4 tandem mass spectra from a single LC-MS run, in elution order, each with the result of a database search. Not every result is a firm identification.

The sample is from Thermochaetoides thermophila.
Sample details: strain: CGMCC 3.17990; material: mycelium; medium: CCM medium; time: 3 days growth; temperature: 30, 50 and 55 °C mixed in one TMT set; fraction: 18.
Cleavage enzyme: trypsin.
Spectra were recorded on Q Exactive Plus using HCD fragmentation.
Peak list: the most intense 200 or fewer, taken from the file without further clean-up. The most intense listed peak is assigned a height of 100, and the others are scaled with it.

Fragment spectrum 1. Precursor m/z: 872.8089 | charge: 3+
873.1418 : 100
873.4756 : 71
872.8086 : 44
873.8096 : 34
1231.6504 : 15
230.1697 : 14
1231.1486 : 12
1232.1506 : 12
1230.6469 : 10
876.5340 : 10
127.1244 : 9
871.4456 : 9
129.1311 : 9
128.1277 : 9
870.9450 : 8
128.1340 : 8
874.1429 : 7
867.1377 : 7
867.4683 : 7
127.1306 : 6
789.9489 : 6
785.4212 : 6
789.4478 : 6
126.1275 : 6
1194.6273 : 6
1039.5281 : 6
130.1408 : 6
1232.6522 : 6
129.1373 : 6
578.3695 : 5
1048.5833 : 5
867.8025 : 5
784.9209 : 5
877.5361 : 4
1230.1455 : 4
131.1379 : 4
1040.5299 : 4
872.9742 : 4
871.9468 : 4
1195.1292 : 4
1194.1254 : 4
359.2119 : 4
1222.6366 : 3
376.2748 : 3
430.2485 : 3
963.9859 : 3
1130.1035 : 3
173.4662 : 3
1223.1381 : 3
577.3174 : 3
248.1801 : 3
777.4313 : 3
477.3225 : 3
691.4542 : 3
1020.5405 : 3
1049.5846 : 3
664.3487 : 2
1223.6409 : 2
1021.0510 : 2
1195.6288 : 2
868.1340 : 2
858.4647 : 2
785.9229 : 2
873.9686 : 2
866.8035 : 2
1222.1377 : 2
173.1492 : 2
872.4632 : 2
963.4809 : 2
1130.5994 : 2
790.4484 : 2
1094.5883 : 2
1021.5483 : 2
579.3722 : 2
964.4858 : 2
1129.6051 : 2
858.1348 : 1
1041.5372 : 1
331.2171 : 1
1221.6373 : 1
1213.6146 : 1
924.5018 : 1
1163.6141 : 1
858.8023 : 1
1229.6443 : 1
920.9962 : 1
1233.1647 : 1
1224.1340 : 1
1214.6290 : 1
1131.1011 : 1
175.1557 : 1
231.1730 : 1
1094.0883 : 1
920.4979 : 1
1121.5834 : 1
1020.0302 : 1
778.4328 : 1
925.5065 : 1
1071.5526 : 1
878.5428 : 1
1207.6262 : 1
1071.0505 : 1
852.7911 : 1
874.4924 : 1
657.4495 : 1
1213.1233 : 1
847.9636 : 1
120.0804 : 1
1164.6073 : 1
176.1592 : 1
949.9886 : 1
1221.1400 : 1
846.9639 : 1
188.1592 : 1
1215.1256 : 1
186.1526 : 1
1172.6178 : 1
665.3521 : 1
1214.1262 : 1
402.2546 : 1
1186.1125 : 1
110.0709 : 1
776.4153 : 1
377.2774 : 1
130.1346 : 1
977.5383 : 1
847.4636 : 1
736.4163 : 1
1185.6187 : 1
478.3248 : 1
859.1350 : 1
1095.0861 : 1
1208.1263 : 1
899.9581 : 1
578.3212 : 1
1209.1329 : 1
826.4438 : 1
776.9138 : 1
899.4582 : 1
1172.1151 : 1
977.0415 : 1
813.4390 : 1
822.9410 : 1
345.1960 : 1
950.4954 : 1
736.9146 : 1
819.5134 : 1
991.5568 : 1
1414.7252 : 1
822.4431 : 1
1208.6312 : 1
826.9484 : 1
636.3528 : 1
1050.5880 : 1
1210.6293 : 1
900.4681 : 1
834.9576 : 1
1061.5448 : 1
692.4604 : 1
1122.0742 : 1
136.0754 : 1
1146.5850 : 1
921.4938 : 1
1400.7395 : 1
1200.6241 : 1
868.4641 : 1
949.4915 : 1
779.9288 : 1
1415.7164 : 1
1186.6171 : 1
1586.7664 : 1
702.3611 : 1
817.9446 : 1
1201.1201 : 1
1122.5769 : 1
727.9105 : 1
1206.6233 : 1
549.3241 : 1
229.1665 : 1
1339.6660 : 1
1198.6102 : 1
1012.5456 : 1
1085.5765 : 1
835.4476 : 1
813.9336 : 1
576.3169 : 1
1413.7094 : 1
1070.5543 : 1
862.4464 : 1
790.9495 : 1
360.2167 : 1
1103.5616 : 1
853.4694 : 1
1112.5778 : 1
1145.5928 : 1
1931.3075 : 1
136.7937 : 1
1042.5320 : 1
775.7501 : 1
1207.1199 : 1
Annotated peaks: 376.2748 y1 +K[TMT6plex], 477.3225 y2 +T, 578.3695 y3 +T, 691.4542 y4 +I, 819.5134 y5 +Q, 876.5340 y6 +G, 991.5568 y7 +D, 1048.5833 y8 +G, 789.4478 y10^2+ +K[TMT6plex]D[Carbamidomethyl], 846.9639 y11^2+ +D, 920.4979 y12^2+ +F, 977.0415 y13^2+ +L, 1094.0883 y15^2+ +FS, 1129.6051 y16^2+ +A, 359.2119 b1 +[TMT6plex]-E, 430.2485 b2 +A, 577.3174 b3 +F, 664.3487 b4 +S, 777.4313 b5 +L, 924.5018 b6 +F, 1039.5281 b7 +D, 784.9209 b9^2+ +K[TMT6plex]D[Carbamidomethyl], 813.4390 b10^2+ +G, 870.9450 b11^2+ +D, 899.4582 b12^2+ +G, 963.4809 b13^2+ +Q, 1020.0302 b14^2+ +I, 1070.5543 b15^2+ +T, 1085.5765 y15-NH3^2+, 1061.5448 b15-H2O^2+, 331.2171 a1, 402.2546 a2, 549.3241 a3, 636.3528 a4, 866.8035 parent-H2O^3+, 867.1377 parent-NH3^3+, 872.8086 parent^3+, 702.3611 internal DK[TMT6plex]D[Carbamidomethyl]G, 120.0804 F immonium, 230.1697 whole tag, 126.1275 tag reporter, 127.1244 tag reporter, 127.1306 tag reporter, 128.1277 tag reporter, 128.1340 tag reporter, 129.1311 tag reporter, 129.1373 tag reporter, 130.1346 tag reporter, 130.1408 tag reporter, 131.1379 tag reporter, 231.1730 whole tag M+1, 360.2167 b1 M+1, 377.2774 y1 M+1, 478.3248 y2 M+1, 578.3212 b3 M+1, 579.3722 y3 M+1, 665.3521 b4 M+1, 692.4604 y4 M+1, 778.4328 b5 M+1, 785.4212 b9^2+ M+1, 785.9229 b9^2+ M+2, 789.9489 y10^2+ M+1, 790.4484 y10^2+ M+2, 790.9495 y10^2+ M+3, 813.9336 b10^2+ M+1, 847.4636 y11^2+ M+1, 847.9636 y11^2+ M+2, 867.4683 parent-NH3^3+ M+1, 867.8025 parent-NH3^3+ M+2, 868.1340 parent-NH3^3+ M+3, 871.4456 b11^2+ M+1, 871.9468 b11^2+ M+2, 873.1418 parent^3+ M+1, 873.4756 parent^3+ M+2, 873.8096 parent^3+ M+3, 877.5361 y6 M+1, 878.5428 y6 M+2, 899.9581 b12^2+ M+1, 920.9962 y12^2+ M+1, 921.4938 y12^2+ M+2, 925.5065 b6 M+1, 963.9859 b13^2+ M+1, 964.4858 b13^2+ M+2, 977.5383 y13^2+ M+1, 1040.5299 b7 M+1, 1041.5372 b7 M+2, 1042.5320 b7 M+3, 1049.5846 y8 M+1, 1050.5880 y8 M+2, 1071.0505 b15^2+ M+1, 1071.5526 b15^2+ M+2, 1094.5883 y15^2+ M+1, 1095.0861 y15^2+ M+2, 1130.1035 y16^2+ M+1, 1130.5994 y16^2+ M+2, 1131.1011 y16^2+ M+3
Putative IDs:
1. [TMT6plex]-EAFSLFDK[TMT6plex]D[Carbamidomethyl]GDGQITTK[TMT6plex] 0.60
2. [TMT6plex]-EAFSLFD[Carbamidomethyl]K[TMT6plex]DGDGQITTK[TMT6plex] 0.15
3. another sequence or form 0.25
Localization is not certain.

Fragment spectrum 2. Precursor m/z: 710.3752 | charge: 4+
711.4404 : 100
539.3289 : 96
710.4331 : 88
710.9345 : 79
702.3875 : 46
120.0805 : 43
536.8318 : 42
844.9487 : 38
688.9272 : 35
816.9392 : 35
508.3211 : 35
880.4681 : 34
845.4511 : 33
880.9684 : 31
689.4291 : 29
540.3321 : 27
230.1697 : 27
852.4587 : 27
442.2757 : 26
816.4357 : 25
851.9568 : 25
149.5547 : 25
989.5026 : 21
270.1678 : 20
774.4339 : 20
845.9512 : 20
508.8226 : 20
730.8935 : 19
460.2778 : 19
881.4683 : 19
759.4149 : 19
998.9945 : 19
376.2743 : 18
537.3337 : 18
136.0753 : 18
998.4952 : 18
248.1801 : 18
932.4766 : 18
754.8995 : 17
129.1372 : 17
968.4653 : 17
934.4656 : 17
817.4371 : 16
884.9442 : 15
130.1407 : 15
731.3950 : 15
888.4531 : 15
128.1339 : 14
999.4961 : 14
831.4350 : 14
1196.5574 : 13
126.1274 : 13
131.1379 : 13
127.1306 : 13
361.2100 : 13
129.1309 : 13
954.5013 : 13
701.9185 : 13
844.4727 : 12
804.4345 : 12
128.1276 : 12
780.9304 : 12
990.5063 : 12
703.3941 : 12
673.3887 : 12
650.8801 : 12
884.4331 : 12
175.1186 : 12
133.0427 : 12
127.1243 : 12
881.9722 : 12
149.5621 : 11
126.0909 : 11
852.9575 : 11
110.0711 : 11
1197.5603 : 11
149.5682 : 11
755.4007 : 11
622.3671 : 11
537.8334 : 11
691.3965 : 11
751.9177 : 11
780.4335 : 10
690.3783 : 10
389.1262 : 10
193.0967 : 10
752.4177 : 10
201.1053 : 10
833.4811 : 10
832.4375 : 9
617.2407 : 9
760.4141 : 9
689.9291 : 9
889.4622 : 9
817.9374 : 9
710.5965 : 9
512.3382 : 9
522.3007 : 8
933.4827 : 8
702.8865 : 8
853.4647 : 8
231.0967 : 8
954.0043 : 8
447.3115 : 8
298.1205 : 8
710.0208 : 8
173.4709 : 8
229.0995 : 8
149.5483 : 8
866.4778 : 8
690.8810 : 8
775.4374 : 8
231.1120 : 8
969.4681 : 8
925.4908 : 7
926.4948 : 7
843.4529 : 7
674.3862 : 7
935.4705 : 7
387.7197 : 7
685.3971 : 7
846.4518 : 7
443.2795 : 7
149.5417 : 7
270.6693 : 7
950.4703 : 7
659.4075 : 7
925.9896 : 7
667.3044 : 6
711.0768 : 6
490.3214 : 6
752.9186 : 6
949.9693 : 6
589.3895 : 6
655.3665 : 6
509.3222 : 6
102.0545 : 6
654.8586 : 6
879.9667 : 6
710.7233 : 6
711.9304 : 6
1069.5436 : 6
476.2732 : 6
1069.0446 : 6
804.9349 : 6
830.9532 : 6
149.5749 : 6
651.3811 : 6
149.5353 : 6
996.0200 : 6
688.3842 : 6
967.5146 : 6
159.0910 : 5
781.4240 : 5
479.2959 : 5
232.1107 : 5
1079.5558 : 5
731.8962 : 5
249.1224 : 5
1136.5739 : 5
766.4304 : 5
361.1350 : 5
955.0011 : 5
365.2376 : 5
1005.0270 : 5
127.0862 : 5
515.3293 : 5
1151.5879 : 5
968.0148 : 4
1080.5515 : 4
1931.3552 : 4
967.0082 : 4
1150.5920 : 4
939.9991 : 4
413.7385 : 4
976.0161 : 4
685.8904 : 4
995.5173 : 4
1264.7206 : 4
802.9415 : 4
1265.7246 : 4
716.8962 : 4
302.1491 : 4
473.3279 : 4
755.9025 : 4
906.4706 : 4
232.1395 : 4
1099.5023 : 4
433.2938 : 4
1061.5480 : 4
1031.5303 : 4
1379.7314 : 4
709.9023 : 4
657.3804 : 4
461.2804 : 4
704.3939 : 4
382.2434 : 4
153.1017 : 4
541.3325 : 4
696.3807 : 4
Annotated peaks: 175.1186 y1 +R, 232.1395 y2 +G, 442.2757 y4 +PL, 539.3289 y5 +P, 270.1678 y5^2+, 702.3875 y6 +Y, 831.4350 y7 +E, 932.4766 y8 +T, 1079.5558 y9 +F, 1150.5920 y10 +A, 361.2100 b1 +[TMT6plex]-M, 460.2778 b2 +V, 508.3211 b5^2+ +PTK[TMT6plex], 650.8801 b7^2+ +PM[Carbamidomethyl], 730.8935 b8^2+ +C[Carbamidomethyl], 780.4335 b9^2+ +V, 844.9487 b10^2+ +E, 880.4681 b11^2+ +A, 954.0043 b12^2+ +F, 1069.0446 b14^2+ +TE, 522.3007 y5-NH3, 1061.5480 y9-H2O, 995.5173 b13-H2O^2+, 996.0200 b13-NH3^2+, 102.0545 E immonium, 120.0805 F immonium, 133.0427 C(cam) immonium, 136.0753 Y immonium, 230.1697 whole tag, 126.1274 tag reporter, 127.1243 tag reporter, 127.1306 tag reporter, 128.1276 tag reporter, 128.1339 tag reporter, 129.1309 tag reporter, 129.1372 tag reporter, 130.1407 tag reporter, 131.1379 tag reporter, 270.6693 y5^2+ M+1, 443.2795 y4 M+1, 461.2804 b2 M+1, 508.8226 b5^2+ M+1, 509.3222 b5^2+ M+2, 540.3321 y5 M+1, 541.3325 y5 M+2, 651.3811 b7^2+ M+1, 703.3941 y6 M+1, 704.3939 y6 M+2, 731.3950 b8^2+ M+1, 731.8962 b8^2+ M+2, 780.9304 b9^2+ M+1, 832.4375 y7 M+1, 845.4511 b10^2+ M+1, 845.9512 b10^2+ M+2, 846.4518 b10^2+ M+3, 880.9684 b11^2+ M+1, 881.4683 b11^2+ M+2, 881.9722 b11^2+ M+3, 933.4827 y8 M+1, 954.5013 b12^2+ M+1, 955.0011 b12^2+ M+2, 1069.5436 b14^2+ M+1, 1080.5515 y9 M+1, 1151.5879 y10 M+1
Putative IDs:
1. [TMT6plex]-MVPTK[TMT6plex]PM[Carbamidomethyl]C[Carbamidomethyl]VEAFTEYPPLGR 0.35
2. [TMT6plex]-MVPTK[TMT6plex]PMC[Carbamidomethyl]VEAFTE[Carbamidomethyl]YPPLGR 0.25
3. [TMT6plex]-MVPTK[TMT6plex]PMC[Carbamidomethyl]VE[Carbamidomethyl]AFTEYPPLGR 0.10
4. another sequence or form 0.30
Localization is not certain.

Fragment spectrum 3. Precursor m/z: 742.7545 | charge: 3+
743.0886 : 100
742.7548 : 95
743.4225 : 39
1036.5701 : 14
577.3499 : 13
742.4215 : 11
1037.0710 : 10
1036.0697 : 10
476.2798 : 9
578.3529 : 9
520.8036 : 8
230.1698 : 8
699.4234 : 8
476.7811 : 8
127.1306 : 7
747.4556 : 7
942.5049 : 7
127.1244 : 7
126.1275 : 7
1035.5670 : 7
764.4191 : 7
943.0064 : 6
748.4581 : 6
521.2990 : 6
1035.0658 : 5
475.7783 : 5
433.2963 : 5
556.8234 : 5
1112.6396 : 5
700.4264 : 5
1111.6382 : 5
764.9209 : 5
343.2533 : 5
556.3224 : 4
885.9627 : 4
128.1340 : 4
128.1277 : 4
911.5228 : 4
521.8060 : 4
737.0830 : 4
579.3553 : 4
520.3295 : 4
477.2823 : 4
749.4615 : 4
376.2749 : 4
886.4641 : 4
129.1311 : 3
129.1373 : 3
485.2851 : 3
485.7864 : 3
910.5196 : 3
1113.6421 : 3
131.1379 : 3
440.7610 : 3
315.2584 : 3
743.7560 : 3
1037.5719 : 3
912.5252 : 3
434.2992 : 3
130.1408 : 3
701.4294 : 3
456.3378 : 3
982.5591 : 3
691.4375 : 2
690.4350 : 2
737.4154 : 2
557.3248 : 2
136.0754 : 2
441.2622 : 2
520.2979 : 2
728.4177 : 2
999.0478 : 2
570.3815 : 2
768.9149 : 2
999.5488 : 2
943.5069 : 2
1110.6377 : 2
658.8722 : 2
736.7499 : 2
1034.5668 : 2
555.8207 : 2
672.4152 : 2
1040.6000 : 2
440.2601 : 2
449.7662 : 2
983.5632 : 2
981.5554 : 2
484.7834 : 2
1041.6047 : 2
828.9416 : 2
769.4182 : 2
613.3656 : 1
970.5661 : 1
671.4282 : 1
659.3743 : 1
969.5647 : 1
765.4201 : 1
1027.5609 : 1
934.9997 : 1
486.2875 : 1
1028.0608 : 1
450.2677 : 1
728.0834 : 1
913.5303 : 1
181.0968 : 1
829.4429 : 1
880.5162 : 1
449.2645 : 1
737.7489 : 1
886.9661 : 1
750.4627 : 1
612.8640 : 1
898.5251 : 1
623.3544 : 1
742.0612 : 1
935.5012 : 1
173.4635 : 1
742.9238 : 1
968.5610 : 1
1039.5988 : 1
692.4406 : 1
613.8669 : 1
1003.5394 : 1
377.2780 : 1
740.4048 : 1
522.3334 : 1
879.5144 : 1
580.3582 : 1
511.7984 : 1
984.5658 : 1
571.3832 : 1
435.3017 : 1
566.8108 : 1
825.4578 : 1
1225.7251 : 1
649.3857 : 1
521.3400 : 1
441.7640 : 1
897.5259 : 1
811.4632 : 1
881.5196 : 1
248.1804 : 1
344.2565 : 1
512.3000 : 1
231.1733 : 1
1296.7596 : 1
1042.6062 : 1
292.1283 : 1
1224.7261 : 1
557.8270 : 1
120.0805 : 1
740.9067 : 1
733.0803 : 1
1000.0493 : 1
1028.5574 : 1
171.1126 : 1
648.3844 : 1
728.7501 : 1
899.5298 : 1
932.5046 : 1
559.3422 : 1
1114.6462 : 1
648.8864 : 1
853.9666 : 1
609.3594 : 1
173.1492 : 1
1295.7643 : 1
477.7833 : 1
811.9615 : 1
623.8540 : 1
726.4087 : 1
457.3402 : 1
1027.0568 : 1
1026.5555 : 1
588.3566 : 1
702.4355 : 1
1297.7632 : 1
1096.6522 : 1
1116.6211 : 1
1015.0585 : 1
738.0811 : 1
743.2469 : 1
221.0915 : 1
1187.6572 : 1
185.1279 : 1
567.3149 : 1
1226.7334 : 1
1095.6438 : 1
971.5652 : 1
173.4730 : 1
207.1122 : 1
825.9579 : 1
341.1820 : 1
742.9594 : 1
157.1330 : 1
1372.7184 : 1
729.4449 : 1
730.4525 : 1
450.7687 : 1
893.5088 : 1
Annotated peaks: nothing assigned
Putative IDs: unidentified

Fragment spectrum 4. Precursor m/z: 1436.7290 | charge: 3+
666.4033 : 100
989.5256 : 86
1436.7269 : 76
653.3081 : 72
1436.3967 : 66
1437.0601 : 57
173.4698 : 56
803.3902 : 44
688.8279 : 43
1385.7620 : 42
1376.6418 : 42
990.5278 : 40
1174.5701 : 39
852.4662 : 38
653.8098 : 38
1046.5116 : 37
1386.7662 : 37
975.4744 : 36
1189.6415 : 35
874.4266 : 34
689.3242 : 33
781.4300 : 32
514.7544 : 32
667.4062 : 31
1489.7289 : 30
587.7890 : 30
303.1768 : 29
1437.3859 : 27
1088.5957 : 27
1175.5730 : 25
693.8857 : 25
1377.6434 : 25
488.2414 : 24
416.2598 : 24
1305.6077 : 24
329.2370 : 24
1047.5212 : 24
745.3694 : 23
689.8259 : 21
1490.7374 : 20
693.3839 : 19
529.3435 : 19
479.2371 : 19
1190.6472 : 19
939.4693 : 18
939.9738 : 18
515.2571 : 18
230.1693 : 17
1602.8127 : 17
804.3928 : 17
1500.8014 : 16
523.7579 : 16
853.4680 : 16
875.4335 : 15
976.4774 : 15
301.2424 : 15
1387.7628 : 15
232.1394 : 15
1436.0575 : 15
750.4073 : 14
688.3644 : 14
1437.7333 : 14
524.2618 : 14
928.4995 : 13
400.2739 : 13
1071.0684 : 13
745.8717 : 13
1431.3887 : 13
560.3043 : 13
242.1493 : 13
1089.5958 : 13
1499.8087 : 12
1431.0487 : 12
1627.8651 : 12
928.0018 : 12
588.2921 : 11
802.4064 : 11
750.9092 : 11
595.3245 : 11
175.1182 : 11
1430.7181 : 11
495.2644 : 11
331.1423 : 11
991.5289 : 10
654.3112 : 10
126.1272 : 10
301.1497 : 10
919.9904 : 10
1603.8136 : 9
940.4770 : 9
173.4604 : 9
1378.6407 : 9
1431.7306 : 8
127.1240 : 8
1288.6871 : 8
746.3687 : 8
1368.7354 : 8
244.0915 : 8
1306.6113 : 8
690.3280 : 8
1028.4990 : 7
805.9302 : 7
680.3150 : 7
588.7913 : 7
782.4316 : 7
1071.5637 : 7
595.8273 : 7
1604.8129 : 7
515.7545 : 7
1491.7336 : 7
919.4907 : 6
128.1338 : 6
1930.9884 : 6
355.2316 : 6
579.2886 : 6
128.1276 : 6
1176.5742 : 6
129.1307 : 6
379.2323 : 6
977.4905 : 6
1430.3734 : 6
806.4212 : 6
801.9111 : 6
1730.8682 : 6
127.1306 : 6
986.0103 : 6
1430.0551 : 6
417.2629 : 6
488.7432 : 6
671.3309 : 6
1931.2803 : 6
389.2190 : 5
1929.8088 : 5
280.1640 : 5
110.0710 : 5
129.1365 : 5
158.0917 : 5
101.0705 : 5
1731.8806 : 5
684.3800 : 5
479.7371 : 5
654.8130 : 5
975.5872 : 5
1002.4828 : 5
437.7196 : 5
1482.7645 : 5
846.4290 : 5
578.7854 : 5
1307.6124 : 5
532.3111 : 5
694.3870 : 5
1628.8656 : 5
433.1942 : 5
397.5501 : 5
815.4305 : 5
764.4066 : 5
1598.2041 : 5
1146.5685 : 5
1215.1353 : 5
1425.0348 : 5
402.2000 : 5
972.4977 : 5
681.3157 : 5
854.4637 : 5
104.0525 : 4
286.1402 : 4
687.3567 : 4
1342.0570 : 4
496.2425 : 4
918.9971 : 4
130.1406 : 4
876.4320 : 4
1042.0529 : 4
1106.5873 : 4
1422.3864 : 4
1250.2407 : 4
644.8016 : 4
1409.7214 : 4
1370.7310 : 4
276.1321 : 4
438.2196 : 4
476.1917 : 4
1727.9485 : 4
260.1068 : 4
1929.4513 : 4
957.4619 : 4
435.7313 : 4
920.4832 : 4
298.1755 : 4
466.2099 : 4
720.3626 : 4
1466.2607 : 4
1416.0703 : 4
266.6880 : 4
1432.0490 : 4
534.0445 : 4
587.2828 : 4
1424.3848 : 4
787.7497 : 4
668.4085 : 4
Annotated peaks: 175.1182 y1 +R, 232.1394 y2 +G, 303.1768 y3 +A, 416.2598 y4 +I, 529.3435 y5 +L, 666.4033 y6 +H, 781.4300 y7 +D, 852.4662 y8 +A, 989.5256 y9 +H, 495.2644 y9^2+, 1088.5957 y10 +V, 1189.6415 y11 +T, 595.3245 y11^2+, 1385.7620 y13 +PV, 693.3839 y13^2+, 1499.8087 y14 +N, 750.4073 y14^2+, 1627.8651 y15 +Q, 928.0018 y17^2+ +QV, 1042.0529 y19^2+ +LD, 329.2370 b1 +[TMT6plex]-V, 400.2739 b2 +A, 560.3043 b3 +C[Carbamidomethyl], 688.3644 b4 +Q, 803.3902 b5 +D, 874.4266 b6 +A, 975.4744 b7 +T, 1046.5116 b8 +A, 1174.5701 b9 +Q, 1305.6077 b10 +M, 1376.6418 b11 +A, 1489.7289 b12 +I, 1602.8127 b13 +L, 1730.8682 b14 +Q, 158.0917 y1-NH3, 764.4066 y7-NH3, 972.4977 y9-NH3, 1368.7354 y13-NH3, 684.3800 y13-H2O^2+, 1482.7645 y14-NH3, 805.9302 y15-NH3^2+, 918.9971 y17-H2O^2+, 919.4907 y17-NH3^2+, 671.3309 b4-NH3, 957.4619 b7-H2O, 1028.4990 b8-H2O, 301.2424 a1, 532.3111 a3, 846.4290 a6, 1146.5685 a9, 1430.0551 parent-H2O^3+, 1436.0575 parent^3+, 242.1493 internal LQ, 244.0915 internal QD, 260.1068 internal QM, 276.1321 internal QF, 280.1640 internal PVT-H2O, 286.1402 internal GLD, 298.1755 internal PVT, 301.1497 internal TAQ, 331.1423 internal AQM, 355.2316 internal ILQ, 389.2190 internal LQF, 101.0705 Q immonium, 104.0525 M immonium, 110.0710 H immonium, 230.1693 whole tag, 126.1272 tag reporter, 127.1240 tag reporter, 127.1306 tag reporter, 128.1276 tag reporter, 128.1338 tag reporter, 129.1307 tag reporter, 129.1365 tag reporter, 130.1406 tag reporter, 417.2629 y4 M+1, 595.8273 y11^2+ M+1, 667.4062 y6 M+1, 668.4085 y6 M+2, 693.8857 y13^2+ M+1, 694.3870 y13^2+ M+2, 750.9092 y14^2+ M+1, 782.4316 y7 M+1, 804.3928 b5 M+1, 853.4680 y8 M+1, 854.4637 y8 M+2, 875.4335 b6 M+1, 876.4320 b6 M+2, 919.9904 y17-NH3^2+ M+1, 928.4995 y17^2+ M+1, 976.4774 b7 M+1, 990.5278 y9 M+1, 991.5289 y9 M+2, 1047.5212 b8 M+1, 1089.5958 y10 M+1, 1175.5730 b9 M+1, 1176.5742 b9 M+2, 1190.6472 y11 M+1, 1306.6113 b10 M+1, 1307.6124 b10 M+2, 1377.6434 b11 M+1, 1378.6407 b11 M+2, 1386.7662 y13 M+1, 1387.7628 y13 M+2, 1436.3967 parent^3+ M+1, 1436.7269 parent^3+ M+2, 1437.0601 parent^3+ M+3, 1490.7374 b12 M+1, 1491.7336 b12 M+2, 1500.8014 y14 M+1, 1603.8136 b13 M+1, 1604.8129 b13 M+2, 1628.8656 y15 M+1, 1731.8806 b14 M+1
Putative IDs:
1. [TMT6plex]-VAC[Carbamidomethyl]QDATAQMAILQFMSAGLDQVQNPVTVHADHLIAGR with an M+2 precursor 0.98
Residues the ladder does not order: F15-G19, L20-D21, Q22-V23, P26-V27